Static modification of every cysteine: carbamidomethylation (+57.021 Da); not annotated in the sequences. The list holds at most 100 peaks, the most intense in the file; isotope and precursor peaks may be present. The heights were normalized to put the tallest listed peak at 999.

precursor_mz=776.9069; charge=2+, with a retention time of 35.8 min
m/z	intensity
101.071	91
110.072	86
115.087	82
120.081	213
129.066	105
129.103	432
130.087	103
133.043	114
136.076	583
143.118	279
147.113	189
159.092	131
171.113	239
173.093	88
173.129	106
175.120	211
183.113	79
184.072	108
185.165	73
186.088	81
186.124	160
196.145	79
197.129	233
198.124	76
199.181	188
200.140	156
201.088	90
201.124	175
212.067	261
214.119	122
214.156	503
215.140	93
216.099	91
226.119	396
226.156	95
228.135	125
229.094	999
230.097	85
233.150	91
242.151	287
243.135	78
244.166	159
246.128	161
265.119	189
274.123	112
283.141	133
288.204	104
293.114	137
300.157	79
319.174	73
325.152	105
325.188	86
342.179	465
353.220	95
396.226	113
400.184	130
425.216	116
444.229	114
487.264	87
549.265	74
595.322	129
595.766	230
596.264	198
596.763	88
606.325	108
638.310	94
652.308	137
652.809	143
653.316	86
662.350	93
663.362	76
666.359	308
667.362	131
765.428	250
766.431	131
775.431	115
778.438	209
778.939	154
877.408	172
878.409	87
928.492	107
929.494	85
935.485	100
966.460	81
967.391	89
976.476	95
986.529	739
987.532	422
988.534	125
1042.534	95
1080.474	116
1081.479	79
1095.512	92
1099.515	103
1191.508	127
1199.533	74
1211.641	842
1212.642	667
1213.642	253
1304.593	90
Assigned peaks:
b2: 229.094
y11: 1211.641
y9: 986.529
y11 isotope: 1212.642
b3: 342.179
y9 isotope: 987.532
b2-NH3: 212.067
y11 2nd isotope: 1213.642
y1: 175.120
y9 2nd isotope: 988.534
y11++: 606.325
b3-NH3: 325.152
y6: 662.350
imm(Q): 101.071
internal NLP: 325.188
b2 isotope: 230.097
y5: 549.265
y3: 319.174
Top candidate: NNLPQPNIITESGR
Match confidence: confident
Alternatives: none close
PTMs: none | Mass error: -0.8 ppm | Intensity explained: 32% | Cleavages seen: 7 of 13 | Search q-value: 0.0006 | Observed mass: 1551.799 Da | Residues whose order the peaks leave open: P4-Q5, P6-I8, T10-E11, S12-G13
Probable co-eluting peptide: YETNNYVAGISYR (2+, m/z 775.37): b2 293.114, y3 425.216, y5 595.322, y6 666.359, y7 765.428, y8 928.492, y9 1042.534

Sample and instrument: The digestion used trypsin. Mass spectrometer: Orbitrap Fusion Lumos. Fragmentation method: HCD.